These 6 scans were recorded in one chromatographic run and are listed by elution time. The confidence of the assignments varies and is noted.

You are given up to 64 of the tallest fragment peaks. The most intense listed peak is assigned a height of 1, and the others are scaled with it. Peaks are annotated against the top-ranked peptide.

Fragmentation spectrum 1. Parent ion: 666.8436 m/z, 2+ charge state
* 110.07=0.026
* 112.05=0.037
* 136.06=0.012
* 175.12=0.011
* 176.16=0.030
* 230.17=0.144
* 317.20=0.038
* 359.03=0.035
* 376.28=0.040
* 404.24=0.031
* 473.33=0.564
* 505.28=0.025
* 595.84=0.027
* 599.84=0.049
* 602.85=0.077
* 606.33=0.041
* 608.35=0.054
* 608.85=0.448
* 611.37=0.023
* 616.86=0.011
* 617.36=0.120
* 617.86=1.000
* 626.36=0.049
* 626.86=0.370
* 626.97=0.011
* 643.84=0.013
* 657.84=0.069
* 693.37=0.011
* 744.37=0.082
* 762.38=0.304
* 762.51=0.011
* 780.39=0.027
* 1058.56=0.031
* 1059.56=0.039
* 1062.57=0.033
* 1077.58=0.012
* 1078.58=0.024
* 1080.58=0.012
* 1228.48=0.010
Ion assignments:
617.86: precursor-H3PO4++
473.33: y2
762.38: b6-H3PO4
230.17: tag ion
657.84: precursor-H2O++
606.33: b4
376.28: y1
317.20: b1
404.24: b2
505.28: b3
693.37: b5
Top hit: (tmt)-SSTTSS(ph)PK(tmt) - high
Share of listed intensity explained: 57%
Protein: Transcription elongation factor A protein 3 (Tcea3, P23881)
Order not fixed by the main ion series: none

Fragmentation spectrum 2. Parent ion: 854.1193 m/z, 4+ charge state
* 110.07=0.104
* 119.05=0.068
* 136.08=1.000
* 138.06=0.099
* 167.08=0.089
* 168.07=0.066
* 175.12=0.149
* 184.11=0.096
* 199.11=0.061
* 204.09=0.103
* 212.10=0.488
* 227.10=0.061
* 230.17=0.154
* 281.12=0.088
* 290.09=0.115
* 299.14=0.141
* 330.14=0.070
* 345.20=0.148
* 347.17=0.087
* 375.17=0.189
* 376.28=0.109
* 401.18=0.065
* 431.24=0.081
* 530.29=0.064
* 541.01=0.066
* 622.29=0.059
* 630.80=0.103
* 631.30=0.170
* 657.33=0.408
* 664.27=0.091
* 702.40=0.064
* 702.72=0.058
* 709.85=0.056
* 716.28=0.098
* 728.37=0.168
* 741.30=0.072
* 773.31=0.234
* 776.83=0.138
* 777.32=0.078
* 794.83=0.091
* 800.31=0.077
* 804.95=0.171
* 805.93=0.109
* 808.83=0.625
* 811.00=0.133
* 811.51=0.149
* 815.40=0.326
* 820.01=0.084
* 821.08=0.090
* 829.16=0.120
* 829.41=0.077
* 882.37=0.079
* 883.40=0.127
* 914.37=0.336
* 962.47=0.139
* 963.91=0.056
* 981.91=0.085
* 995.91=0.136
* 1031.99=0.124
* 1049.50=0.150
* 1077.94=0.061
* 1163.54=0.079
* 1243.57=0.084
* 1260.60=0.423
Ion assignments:
136.08: imm. Y
808.83: b13++
212.10: internal PN
1260.60: y11
657.33: y5
914.37: b15++
815.40: y7
773.31: b12++
375.17: internal PNY
728.37: y6
230.17: tag ion
1049.50: y9
175.12: y1
345.20: b1
299.14: internal PNS
962.47: y8
995.91: b16++
110.07: imm. H
630.80: y11++
716.28: b10++
184.11: internal PN-CO
281.12: internal PNS-H2O
1243.57: y11-NH3
431.24: y3
1163.54: y10
800.31: b13-NH3++
227.10: internal PE
199.11: internal PE-CO
622.29: y11-NH3++
Top hit: (tmt)-DGPM(ox)C(cam)MHDNQGGAPNYYPNSFSAPEQQR - low; or (tmt)-DGPMC(cam)M(ox)HDNQGGAPNYYPNSFSAPEQQR - very low
Protein: Catalase (Cat, P24270)

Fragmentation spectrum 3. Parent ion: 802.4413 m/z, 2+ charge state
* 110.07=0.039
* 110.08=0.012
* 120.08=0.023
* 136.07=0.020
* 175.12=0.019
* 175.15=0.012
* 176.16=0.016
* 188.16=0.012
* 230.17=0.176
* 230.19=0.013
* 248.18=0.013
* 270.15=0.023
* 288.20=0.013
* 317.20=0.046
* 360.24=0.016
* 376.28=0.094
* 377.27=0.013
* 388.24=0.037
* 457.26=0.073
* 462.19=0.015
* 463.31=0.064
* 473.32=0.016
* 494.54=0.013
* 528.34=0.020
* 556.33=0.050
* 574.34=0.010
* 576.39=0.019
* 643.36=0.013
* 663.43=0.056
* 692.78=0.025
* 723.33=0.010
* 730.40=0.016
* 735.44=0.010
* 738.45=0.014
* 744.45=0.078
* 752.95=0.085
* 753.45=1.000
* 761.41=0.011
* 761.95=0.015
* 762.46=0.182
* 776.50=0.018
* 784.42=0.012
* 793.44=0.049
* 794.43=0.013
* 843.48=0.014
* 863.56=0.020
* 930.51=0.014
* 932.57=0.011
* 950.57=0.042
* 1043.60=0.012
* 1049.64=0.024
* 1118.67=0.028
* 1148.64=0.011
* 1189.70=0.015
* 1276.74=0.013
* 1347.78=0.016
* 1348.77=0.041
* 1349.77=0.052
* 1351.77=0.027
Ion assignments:
753.45: precursor-H3PO4++
376.28: y1
457.26: b3-H3PO4
463.31: y2
663.43: y4
556.33: b4-H3PO4
793.44: precursor-H2O++
317.20: b1
950.57: y7
388.24: b2
1118.67: y9-H3PO4
1049.64: y8
576.39: y3
776.50: y5
360.24: a2
730.40: b6-H3PO4
1189.70: y10-H3PO4
930.51: b8-H3PO4
843.48: b7-H3PO4
643.36: b5-H3PO4
1043.60: b9-H3PO4
932.57: y7-H2O
723.33: b5-H2O
Top hit: (tmt)-SAS(ph)VSSISLSK(tmt) - high
Share of listed intensity explained: 61%
Order not fixed by the main ion series: none

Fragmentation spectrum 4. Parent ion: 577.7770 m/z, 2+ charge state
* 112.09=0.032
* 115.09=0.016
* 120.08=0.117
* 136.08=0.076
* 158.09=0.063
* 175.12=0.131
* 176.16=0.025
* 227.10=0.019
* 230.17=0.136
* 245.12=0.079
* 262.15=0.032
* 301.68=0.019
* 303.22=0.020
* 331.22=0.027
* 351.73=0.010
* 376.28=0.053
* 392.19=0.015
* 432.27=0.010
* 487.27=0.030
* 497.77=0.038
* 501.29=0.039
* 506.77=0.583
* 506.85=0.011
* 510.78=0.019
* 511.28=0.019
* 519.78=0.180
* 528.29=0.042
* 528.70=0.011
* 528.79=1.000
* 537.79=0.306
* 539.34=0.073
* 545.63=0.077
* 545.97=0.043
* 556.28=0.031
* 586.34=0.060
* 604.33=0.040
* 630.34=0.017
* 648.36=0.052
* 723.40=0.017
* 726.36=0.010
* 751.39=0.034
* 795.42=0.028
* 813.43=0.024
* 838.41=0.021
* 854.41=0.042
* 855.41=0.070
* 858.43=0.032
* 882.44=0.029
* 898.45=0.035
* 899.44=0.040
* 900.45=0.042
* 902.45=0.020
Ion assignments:
528.79: precursor-H3PO4++
230.17: tag ion
175.12: y1
120.08: imm. F
245.12: y2-NH3
158.09: y1-NH3
648.36: b4-H3PO4
501.29: b3-H3PO4
262.15: y2
112.09: imm. R-NH3
556.28: y4
795.42: b5-H3PO4
331.22: b1
303.22: a1
392.19: y3-NH3
726.36: y6-H3PO4
432.27: b2
Top hit: (tmt)-TTS(ph)FFSR - fairly high
Share of listed intensity explained: 46%
Protein: FERM domain-containing protein 8 (Frmd8, Q3UFK8)
Order not fixed by the main ion series: none

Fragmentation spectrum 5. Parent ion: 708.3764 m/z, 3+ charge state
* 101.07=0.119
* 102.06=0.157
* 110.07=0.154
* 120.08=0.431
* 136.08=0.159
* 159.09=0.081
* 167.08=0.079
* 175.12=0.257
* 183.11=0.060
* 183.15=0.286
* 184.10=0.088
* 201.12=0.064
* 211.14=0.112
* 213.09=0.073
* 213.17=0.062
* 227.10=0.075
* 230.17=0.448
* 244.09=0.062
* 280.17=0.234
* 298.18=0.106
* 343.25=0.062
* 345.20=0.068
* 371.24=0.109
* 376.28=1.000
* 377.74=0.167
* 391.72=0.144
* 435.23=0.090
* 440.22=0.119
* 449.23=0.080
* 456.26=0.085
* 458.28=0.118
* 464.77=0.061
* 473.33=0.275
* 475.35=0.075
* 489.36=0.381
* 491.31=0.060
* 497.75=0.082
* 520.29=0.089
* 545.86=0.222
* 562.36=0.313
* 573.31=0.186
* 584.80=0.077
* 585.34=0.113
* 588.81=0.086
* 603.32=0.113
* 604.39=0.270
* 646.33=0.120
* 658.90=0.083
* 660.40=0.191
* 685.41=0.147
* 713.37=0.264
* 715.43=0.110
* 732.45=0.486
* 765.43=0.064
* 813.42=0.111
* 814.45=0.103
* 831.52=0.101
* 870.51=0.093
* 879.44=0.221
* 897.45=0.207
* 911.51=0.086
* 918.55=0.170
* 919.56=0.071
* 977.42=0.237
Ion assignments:
376.28: y1
732.45: y4
230.17: tag ion
489.36: y2
604.39: y3
713.37: b5-H3PO4
977.42: b7-H2O
280.17: internal SPL-H2O
897.45: b7-H3PO4
573.31: b3
918.55: y6
101.07: imm. Q
458.28: b2
715.43: y4-NH3
298.18: internal SPL
831.52: y5
345.20: b1
Top hit: (tmt)-DIDAS(ph)PSPLSVQDLK(tmt) - fairly high
Share of listed intensity explained: 43%
Protein: SURP and G-patch domain-containing protein 1 (Sugp1, Q8CH02)
Order not fixed by the main ion series: A4-L9

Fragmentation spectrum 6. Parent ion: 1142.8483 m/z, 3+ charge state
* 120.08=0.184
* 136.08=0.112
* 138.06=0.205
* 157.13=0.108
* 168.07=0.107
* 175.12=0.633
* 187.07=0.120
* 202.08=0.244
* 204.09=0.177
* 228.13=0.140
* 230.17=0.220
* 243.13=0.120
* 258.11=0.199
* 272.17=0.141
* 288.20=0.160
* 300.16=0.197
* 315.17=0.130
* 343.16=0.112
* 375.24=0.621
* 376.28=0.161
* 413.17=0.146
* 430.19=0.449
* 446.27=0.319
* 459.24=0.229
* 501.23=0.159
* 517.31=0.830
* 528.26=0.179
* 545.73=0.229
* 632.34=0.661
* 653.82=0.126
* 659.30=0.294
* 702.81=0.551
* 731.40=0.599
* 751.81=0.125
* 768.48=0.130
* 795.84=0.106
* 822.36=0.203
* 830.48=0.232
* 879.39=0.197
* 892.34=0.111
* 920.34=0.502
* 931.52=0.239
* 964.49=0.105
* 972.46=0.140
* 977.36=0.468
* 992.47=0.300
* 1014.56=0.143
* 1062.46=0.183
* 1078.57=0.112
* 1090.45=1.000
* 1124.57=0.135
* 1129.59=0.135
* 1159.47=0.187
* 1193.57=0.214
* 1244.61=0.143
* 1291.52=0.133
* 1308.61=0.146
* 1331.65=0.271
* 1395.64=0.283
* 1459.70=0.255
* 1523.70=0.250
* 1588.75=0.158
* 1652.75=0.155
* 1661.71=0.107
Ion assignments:
1090.45: b7
517.31: y5
632.34: y6
175.12: y1
375.24: y3
731.40: y7
920.34: b5
977.36: b6
430.19: internal SNLD
446.27: y4
992.47: b7-H3PO4
659.30: b4-H3PO4
1395.64: y13
1331.65: y13-CH4SO
1459.70: y15-CH4SO
1523.70: y15
202.08: internal SN
931.52: y9
830.48: y8
459.24: b2
230.17: tag ion
1193.57: y11
822.36: b5-H3PO4
258.11: internal DAA
879.39: b6-H3PO4
300.16: internal LDA
1159.47: b8-H2O
1062.46: a7
528.26: b3-H3PO4
288.20: y2
1588.75: y16-CH4SO
1652.75: y16
1308.61: y12
1014.56: y10-CH4SO
1244.61: y12-CH4SO
228.13: internal NL
1129.59: y11-CH4SO
1291.52: b9
315.17: internal ISN
243.13: internal IE
187.07: internal DA
343.16: internal NLD
136.08: imm. Y
892.34: a5
1661.71: b13
Top hit: (tmt)-NDS(ph)MYGISNLDAAIEGASDDM(ox)TVVDAASLR - high
Share of listed intensity explained: 80%
Protein: Isoform 4 of Mitochondrial fission factor (Mff, Q6PCP5-4)
Order not fixed by the main ion series: N1-D2, S3-Y5, S8-N9, L10-A13, G16-A17, D20-M21

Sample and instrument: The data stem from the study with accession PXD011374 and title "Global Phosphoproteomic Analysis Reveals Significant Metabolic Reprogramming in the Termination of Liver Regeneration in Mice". The sample under study is from Mus musculus. The study maps protein phosphorylation in mouse liver at day 5 after partial hepatectomy, the termination phase of liver regeneration. It compares this with control liver. Samples were TMT-labelled and pooled, fractionated by high-pH reverse-phase chromatography, and phosphopeptides were enriched before LC-MS/MS. Liver lysed in 8 M urea, reduced, alkylated and trypsin-digested. Peptides TMT-labelled and pooled, fractionated by high-pH reverse-phase HPLC into 12 fractions, IMAC phosphopeptide enrichment, then LC-MS/MS on a Q Exactive Plus. Sample details: material: liver; extract: phosphopeptides (IMAC enrichment). Cleaved with trypsin. Instrument and fragmentation method: Q Exactive Plus, HCD.